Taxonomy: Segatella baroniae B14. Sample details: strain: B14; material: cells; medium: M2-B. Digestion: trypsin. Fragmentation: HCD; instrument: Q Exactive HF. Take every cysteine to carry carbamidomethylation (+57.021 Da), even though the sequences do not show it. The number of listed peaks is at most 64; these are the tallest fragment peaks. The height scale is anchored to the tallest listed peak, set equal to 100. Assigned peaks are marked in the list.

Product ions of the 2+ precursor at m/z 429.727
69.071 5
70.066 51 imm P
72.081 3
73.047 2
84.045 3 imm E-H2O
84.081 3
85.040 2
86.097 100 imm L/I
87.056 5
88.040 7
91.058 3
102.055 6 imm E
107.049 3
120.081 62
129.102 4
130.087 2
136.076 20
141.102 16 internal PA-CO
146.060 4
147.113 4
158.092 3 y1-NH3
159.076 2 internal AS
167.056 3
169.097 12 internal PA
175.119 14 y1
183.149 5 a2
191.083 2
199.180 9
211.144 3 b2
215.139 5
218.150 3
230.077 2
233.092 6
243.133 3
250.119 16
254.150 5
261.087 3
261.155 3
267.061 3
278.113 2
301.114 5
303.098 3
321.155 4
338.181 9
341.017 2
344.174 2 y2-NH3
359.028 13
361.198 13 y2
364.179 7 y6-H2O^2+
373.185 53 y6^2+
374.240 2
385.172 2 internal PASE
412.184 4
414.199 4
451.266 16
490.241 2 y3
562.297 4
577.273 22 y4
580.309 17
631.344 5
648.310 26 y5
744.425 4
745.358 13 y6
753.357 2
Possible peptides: {"IPASEWR": "99%"}
Calculated mass: 857.4396 Da
Share of listed intensity explained: 55%
From protein: Beta-galactosidase (PBR_1041, D8DSW0)
Stretches of unproven order: none